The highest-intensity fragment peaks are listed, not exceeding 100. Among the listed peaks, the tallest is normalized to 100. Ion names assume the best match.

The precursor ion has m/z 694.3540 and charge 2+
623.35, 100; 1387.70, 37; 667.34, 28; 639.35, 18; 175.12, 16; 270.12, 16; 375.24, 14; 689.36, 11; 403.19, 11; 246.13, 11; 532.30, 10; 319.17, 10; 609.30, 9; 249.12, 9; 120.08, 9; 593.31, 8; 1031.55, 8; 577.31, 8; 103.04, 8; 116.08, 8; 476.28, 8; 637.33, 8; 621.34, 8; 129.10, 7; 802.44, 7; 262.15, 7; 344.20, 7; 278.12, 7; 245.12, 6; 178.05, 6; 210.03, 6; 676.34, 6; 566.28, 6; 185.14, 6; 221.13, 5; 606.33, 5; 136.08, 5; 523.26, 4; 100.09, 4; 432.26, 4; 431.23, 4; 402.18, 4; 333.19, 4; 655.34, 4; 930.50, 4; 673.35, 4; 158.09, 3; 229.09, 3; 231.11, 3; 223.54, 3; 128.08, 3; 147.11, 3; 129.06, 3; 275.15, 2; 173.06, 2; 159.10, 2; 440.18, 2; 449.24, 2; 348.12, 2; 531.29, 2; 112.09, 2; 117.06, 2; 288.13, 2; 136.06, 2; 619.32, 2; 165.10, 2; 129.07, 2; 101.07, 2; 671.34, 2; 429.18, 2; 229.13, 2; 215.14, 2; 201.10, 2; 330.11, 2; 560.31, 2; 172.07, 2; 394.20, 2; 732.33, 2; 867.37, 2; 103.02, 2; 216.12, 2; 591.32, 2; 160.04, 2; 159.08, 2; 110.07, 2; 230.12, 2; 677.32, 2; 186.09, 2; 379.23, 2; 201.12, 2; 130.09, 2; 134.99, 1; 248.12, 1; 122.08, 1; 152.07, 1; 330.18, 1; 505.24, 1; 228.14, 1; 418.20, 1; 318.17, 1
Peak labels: [(175.12, "y1"), (333.19, "y3"), (432.26, "y4"), (560.31, "y5"), (689.36, "y6"), (802.44, "y7"), (930.50, "y8"), (1031.55, "y9"), (172.07, "b2"), (229.09, "b3"), (158.09, "y1-NH3"), (229.13, "y2-NH3"), (440.18, "b5-H2O"), (201.10, "a3"), (1387.70, "prec"), (101.07, "Q immonium"), (112.09, "R-NH3 immonium")]
Likeliest peptide: GNGQTQIEQVSAR [0.90]
PTMs: none
Error: +6.0 ppm
Cleavages seen: 10 of 12
Precursor neutral mass: 1386.693 Da
Order not shown by the fragments: G1-N2, S11-A12

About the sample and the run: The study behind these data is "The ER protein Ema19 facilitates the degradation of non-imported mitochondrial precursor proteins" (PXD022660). Species listed for the study: Chlamydomonas reinhardtii and Saccharomyces cerevisiae. Sample conditions: material: cell lysate; medium: full medium with 2% glucose; extract: GFP-Trap co-immunoprecipitation, on-bead tryptic digest. Protein digestion was performed with trypsin. Run on Q Exactive HF. Fragment m/z values are singly charged equivalents where a charge could be assigned, and as recorded otherwise.